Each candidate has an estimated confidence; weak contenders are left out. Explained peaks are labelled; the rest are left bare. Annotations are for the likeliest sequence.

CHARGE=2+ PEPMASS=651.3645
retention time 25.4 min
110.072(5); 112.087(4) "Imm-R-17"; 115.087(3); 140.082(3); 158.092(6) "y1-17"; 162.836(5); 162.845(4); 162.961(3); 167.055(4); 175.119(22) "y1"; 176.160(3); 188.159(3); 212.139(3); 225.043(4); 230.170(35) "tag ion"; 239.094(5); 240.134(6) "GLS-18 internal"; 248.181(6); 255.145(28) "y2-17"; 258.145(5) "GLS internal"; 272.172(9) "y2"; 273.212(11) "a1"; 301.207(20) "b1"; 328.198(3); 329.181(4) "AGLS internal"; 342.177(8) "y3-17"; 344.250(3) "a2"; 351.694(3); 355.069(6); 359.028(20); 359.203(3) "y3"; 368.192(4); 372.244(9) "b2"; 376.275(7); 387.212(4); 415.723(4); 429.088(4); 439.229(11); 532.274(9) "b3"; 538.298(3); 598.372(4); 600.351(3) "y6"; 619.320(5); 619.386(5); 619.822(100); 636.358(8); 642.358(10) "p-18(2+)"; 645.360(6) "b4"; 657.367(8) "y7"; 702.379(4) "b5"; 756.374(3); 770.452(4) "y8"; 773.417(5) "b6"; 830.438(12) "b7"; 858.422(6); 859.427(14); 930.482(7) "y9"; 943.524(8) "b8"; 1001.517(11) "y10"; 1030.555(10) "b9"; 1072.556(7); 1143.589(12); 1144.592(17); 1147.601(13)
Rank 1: [+229.1629]-AAC[+57.0215]IGAGLSPR, firm
Precursor neutral mass: 1300.714 Da
Order not fixed by the main ion series: none

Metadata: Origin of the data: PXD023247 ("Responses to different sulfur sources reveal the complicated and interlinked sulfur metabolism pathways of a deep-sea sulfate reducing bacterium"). The sample was prepared from Oceanidesulfovibrio marinus. Sample details: run type: fraction series; strain: CS1; material: cells. For digestion, trypsin was used. The mass spectrometer used was Q Exactive Plus, with HCD as the fragmentation method.